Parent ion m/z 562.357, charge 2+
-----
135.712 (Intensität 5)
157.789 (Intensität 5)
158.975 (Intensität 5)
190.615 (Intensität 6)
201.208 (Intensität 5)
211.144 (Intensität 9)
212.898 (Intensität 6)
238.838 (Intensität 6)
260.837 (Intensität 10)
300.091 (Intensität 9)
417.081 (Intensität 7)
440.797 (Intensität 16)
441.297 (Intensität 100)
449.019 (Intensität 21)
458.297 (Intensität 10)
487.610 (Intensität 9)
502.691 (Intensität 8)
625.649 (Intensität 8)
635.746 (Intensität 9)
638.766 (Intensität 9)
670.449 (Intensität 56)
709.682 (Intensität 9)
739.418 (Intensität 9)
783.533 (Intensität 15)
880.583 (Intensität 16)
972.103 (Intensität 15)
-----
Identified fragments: 670.449 (y6), 440.797 (y8^2+), 880.583 (y8), 783.533 (y7), 458.297 (y4)
Possible identities:
1. SGVPLVLPITK 90%
Calculated monoisotopic mass: 1122.7012 Da
Explained intensity: 29%
Measured neutral mass: 1122.699 Da
Stretches of unproven order: S1-V3, V6-L7, P8-K11

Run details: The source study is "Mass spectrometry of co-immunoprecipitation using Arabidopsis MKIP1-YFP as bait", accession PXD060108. Species of origin: Arabidopsis thaliana. Sample conditions: strain: Col-0; extract: anti-YFP co-immunoprecipitate. The protease here was trypsin. The mass spectrometer used for acquisition was Q Exactive. Fragment peaks have been charge-reduced to 1+ wherever their charge could be determined.